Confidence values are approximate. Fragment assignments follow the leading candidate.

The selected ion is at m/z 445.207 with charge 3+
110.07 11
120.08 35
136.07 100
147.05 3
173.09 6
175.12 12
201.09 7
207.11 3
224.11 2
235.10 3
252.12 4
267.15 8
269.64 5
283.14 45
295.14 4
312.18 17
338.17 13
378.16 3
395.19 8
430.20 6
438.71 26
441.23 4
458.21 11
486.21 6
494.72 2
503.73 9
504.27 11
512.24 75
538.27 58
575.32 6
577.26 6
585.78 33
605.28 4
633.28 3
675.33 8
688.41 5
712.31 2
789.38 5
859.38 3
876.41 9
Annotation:
136.07 → Imm-Y
512.24 → y8++
538.27 → y4
283.14 → a2
120.08 → Imm-F
585.78 → y9++
438.71 → y7++
312.18 → y2
338.17 → y5++
175.12 → y1
110.07 → Imm-H
876.41 → y7
503.73 → y8-NH3++
267.15 → internal FF-CO
675.33 → y5
395.19 → y6++
486.21 → internal FSNH
430.20 → y7-NH3++
577.26 → y9-NH3++
269.64 → y4++
789.38 → y6
295.14 → internal FF
859.38 → y7-NH3
Match: YFFSNHPEHR
Match confidence: 0.99
Mods: none; Molecular formula: C62H80N18O16; Calculated monoisotopic mass: 1332.6000 Da; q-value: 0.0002; Source protein: GLOBIN domain-containing protein (HPBE_LOCUS15075, A0A183G1J6); Observed mass: 1332.599 Da; Order not fixed by the main ion series: P7-E8

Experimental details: The sample derives from Heligmosomoides polygyrus bakeri. Conditions of this sample: material: excretory-secretory products; time: L4 stage (6 days post infection). Proteins were cut into peptides with trypsin. MS instrument: LTQ Orbitrap Elite.